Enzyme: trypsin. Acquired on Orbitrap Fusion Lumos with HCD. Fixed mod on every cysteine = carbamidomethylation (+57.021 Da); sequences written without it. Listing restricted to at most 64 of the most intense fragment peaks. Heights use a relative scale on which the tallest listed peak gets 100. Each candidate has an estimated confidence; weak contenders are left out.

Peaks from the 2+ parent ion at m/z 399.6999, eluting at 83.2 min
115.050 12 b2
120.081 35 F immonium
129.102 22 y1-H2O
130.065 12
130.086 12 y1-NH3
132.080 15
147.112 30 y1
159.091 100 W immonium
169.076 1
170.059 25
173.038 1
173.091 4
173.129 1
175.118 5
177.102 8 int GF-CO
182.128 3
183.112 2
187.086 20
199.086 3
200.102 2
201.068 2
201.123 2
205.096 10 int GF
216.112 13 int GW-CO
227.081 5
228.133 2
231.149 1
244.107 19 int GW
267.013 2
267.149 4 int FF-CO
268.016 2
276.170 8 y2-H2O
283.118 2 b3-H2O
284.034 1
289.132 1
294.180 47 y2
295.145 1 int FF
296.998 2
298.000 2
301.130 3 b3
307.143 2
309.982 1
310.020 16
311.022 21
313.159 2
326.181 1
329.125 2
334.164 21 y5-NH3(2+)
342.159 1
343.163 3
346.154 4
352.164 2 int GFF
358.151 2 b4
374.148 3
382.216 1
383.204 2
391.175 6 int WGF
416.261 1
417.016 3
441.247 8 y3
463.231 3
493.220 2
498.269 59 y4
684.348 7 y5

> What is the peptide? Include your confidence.
  GGWGFFK, 99%

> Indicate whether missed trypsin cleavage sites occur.
It has none.

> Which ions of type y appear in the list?
y1, y2, y3, y4 and y5.

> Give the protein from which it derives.
Vesicle-associated protein 4-2 (PVA42, Q8VYN2), residues 14 to 20; number of other genes with the same peptide: 2.

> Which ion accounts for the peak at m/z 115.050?
m/z 115.050, ion b2, the first 2 residues (GG), charge 1+.